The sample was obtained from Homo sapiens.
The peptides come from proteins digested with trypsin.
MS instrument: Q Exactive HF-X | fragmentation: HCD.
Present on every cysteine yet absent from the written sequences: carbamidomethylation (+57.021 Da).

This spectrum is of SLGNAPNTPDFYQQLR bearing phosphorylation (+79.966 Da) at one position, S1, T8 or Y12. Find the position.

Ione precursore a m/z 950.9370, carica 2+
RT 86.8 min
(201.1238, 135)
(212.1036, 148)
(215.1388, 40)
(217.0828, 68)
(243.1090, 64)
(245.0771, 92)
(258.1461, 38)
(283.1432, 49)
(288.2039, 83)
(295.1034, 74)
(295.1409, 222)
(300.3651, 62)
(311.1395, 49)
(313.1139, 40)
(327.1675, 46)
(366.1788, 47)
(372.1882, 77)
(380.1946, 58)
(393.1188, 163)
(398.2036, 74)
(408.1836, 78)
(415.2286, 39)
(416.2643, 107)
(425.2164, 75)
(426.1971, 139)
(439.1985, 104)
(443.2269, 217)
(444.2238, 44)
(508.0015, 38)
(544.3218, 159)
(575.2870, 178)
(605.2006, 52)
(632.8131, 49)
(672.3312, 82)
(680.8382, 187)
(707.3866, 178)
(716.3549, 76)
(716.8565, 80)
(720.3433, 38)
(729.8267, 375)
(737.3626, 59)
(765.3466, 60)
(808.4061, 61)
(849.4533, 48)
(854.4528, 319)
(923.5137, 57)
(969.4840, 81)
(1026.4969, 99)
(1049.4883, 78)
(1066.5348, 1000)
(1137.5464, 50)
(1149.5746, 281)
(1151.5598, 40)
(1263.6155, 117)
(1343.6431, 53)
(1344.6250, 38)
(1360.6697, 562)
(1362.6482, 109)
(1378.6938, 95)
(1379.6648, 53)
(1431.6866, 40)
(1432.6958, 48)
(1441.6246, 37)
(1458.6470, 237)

It is T8, and not Y12, that fits y5 at 707.3866, y6 at 854.4528 and y8 at 1066.5348. b5 at 443.2269, y11++ at 729.8267 and y11 at 1458.6470: consistent with T8, not with S1. The modification resides on T8; written in full, SLGNAPNT[Phospho]PDFYQQLR.

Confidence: very strong, 99%
Peak assignments: b2 at 201.1238; internal-PN at 212.1036; internal-GNA at 243.1090; b3 at 258.1461; internal-NAP at 283.1432; y2 at 288.2039; internal-FY at 311.1395; b4 at 372.1882; internal-PNT[Phospho] at 393.1188; a5 at 415.2286; y3 at 416.2643; b5-H2O at 425.2164; b5-NH3 at 426.1971; internal-FYQ at 439.1985; b5 at 443.2269; y4 at 544.3218; y9-H3PO4++ at 575.2870; internal-PNT[Phospho]PD at 605.2006; y11-H3PO4++ at 680.8382; y5 at 707.3866; y12-H3PO4++ at 716.3549; y12-H3PO4++ isotope at 716.8565; y11++ at 729.8267; b8-H3PO4 at 737.3626; y12++ at 765.3466; y6 at 854.4528; y7 at 969.4840; y8 at 1066.5348; y9-H3PO4 at 1149.5746; y10-H3PO4 at 1263.6155; y11-H3PO4 at 1360.6697; y11-NH3 at 1441.6246; y11 at 1458.6470